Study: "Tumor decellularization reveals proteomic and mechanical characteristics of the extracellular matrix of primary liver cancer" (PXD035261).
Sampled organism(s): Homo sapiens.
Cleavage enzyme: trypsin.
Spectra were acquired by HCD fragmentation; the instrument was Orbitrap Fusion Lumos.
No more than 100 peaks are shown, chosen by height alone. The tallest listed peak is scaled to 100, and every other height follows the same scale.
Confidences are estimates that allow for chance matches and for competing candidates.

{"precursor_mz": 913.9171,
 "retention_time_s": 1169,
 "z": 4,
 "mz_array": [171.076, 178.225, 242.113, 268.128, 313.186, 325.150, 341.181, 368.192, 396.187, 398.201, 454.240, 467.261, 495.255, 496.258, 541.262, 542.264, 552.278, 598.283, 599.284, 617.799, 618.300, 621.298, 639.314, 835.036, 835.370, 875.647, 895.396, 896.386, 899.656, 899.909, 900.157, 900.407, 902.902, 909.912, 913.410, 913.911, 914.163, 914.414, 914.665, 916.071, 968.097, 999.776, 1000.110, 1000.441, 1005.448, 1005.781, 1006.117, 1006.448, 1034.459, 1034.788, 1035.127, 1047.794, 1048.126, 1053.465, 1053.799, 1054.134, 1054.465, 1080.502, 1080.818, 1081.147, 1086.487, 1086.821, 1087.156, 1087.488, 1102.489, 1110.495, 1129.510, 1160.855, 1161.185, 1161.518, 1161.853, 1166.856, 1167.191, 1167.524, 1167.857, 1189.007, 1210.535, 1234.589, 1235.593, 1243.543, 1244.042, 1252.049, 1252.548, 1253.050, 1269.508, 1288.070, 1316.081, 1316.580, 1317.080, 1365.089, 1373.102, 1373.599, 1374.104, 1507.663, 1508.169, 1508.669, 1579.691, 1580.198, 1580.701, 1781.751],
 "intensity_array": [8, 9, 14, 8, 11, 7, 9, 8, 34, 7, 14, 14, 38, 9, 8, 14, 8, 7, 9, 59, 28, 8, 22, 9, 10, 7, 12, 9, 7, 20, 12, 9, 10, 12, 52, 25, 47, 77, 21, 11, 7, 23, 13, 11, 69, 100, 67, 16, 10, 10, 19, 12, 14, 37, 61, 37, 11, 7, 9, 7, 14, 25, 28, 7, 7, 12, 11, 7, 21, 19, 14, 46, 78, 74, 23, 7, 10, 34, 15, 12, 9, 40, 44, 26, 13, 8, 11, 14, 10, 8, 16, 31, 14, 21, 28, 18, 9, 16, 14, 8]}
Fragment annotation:
| m/z | ion |
|---|---|
| 454.240 | y4 |
| 1234.589 | y12 |
| 617.799 | y12++ |
| 902.902 | y18++ |
| 1102.489 | y22++ |
| 1252.049 | y25++ |
| 835.036 | y25+++ |
| 1316.081 | y27++ |
| 1373.102 | y28++ |
| 1034.459 | y32+++ |
| 1579.691 | y33++ |
| 1053.465 | y33+++ |
| 1086.487 | y34+++ |
| 1166.856 | y37+++ |
| 899.656 | y38++++ |
| 268.128 | b3 |
| 325.150 | b4 |
| 396.187 | b5 |
| 495.255 | b6 |
| 552.278 | b7 |
| 639.314 | b8 |
| 1507.663 | b33++ |
| 1005.448 | b33+++ |
| 1243.543 | y25-NH3++ |
| 621.298 | b8-H2O |
| 368.192 | a5 |
| 467.261 | a6 |
| 913.911 | precursor++++ |
| 171.076 | int(P[Oxidation]G) |
| 242.113 | int(QP[Oxidation]) |
| 341.181 | int(P[Oxidation]GAV) |
| 398.201 | int(P[Oxidation]GAVG) |
| 496.258 | b6 iso1 |
| 618.300 | y12++ iso1 |
| 835.370 | y25+++ iso1 |
| 899.909 | y38++++ iso1 |
| 900.157 | y38++++ iso2 |
| 900.407 | y38++++ iso3 |
| 914.163 | precursor++++ iso1 |
| 914.414 | precursor++++ iso2 |
| 914.665 | precursor++++ iso3 |
| 1005.781 | b33+++ iso1 |
| 1006.117 | b33+++ iso2 |
| 1006.448 | b33+++ iso3 |
| 1034.788 | y32+++ iso1 |
| 1035.127 | y32+++ iso2 |
| 1053.799 | y33+++ iso1 |
| 1054.134 | y33+++ iso2 |
| 1054.465 | y33+++ iso3 |
| 1086.821 | y34+++ iso1 |
| 1087.156 | y34+++ iso2 |
| 1087.488 | y34+++ iso3 |
| 1167.191 | y37+++ iso1 |
| 1167.524 | y37+++ iso2 |
| 1167.857 | y37+++ iso3 |
| 1235.593 | y12 iso1 |
| 1244.042 | y25-NH3++ iso1 |
| 1252.548 | y25++ iso1 |
| 1253.050 | y25++ iso2 |
| 1316.580 | y27++ iso1 |
| 1317.080 | y27++ iso2 |
| 1373.599 | y28++ iso1 |
| 1374.104 | y28++ iso2 |
| 1508.169 | b33++ iso1 |
| 1508.669 | b33++ iso2 |
| 1580.198 | y33++ iso1 |
| 1580.701 | y33++ iso2 |
Proposed sequence: GPP[Oxidation]GAVGSP[Oxidation]GVNGAP[Oxidation]GEAGRDGNP[Oxidation]GNDGPP[Oxidation]GRDGQP[Oxidation]GHK
Confidence: tentative, 50%
Alternatives: GP[Oxidation]PGAVGSP[Oxidation]GVNGAP[Oxidation]GEAGRDGNP[Oxidation]GNDGPP[Oxidation]GRDGQP[Oxidation]GHK, doubtful, 20%